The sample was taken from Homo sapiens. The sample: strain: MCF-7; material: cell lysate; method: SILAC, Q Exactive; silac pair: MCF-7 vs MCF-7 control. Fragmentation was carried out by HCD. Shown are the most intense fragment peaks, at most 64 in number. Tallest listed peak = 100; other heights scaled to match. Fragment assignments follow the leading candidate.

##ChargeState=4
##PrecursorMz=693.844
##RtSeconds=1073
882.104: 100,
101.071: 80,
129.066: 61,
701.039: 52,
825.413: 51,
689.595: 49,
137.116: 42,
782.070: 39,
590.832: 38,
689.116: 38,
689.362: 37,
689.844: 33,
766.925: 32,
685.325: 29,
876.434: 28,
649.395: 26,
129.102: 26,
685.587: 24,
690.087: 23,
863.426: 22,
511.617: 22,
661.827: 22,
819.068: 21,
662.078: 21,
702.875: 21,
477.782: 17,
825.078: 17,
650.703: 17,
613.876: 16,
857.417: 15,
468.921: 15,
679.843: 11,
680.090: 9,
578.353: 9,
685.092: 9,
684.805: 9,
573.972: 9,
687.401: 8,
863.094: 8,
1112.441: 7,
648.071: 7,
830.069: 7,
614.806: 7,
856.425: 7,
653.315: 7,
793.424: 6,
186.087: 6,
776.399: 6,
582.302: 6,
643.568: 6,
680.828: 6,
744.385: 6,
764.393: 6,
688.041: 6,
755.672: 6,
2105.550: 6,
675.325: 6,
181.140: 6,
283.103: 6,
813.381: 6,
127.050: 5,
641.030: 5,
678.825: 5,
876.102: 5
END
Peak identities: y7(2+) = 477.782, y9(2+) = 590.832, y11(2+) = 702.875, y11(3+) = 468.921, y12(2+) = 766.925, y12(3+) = 511.617, y17(3+) = 701.039, y19(3+) = 782.070, y20(3+) = 825.078, y21(3+) = 863.094, y22(3+) = 882.104, y22(4+) = 661.827, b2 = 129.066, b3 = 186.087, b13(2+) = 684.805, b4-NH3 = 283.103, a2 = 101.071, p-NH3(4+) = 689.595, y22(4+) iso1 = 662.078, p-NH3(4+) iso1 = 689.844, y21(3+) iso1 = 863.426
Putative peptide: GAGNENEPREADKSHPEQRELRPR
P(correct): 90%
Chemical formula: C112H182N42O41
Matched intensity: 53%
Cleavages seen: 9 of 23
From protein: Na(+)/H(+) exchange regulatory cofactor NHE-RF1 (NHERF1, O14745)
Organism: Homo sapiens
Neutral mass: 2771.347 Da